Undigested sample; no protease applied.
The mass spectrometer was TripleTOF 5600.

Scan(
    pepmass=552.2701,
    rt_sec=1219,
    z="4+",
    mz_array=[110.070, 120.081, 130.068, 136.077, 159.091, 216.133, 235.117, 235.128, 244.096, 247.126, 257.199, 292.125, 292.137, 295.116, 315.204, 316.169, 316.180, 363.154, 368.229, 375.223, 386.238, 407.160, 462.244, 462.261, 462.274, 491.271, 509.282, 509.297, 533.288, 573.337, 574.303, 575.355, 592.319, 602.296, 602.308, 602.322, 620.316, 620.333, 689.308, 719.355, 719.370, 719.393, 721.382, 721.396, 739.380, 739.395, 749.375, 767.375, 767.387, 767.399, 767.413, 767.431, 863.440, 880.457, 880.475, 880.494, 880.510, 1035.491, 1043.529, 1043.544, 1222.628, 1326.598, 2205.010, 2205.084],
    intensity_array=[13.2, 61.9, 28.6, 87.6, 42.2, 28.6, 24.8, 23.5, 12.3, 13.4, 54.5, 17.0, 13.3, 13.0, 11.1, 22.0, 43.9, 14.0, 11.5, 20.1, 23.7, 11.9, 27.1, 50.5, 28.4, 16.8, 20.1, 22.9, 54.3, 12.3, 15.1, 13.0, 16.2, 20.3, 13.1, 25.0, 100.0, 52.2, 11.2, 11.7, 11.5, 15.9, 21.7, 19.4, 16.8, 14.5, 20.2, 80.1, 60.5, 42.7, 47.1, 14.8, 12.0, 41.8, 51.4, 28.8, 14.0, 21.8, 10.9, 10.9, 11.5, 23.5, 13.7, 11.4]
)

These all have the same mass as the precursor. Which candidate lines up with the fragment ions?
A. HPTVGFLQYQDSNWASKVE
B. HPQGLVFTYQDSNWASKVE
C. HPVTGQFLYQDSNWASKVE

The answer is C. Tally of matched b and y ions: 10 for A, 10 for B and 12 for C.

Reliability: confident
Identified fragments:
imm(H)	110.070
imm(F)	120.081
imm(Y)	136.077
imm(W)	159.091
int. SK	216.133
b_2	235.117
y_2	247.126
int. SKV	315.204
b_3-H2O	316.180
y_3	375.223
int. ASKV	386.238
y_4	462.261
y_5	533.288
a_6	592.319
b_6-H2O	602.308
b_6	620.316
y_6	719.370
b_7-H2O	749.375
b_7	767.387
b_8-NH3	863.440
b_8	880.475
y_9	1035.491
b_9	1043.529
y_11	1326.598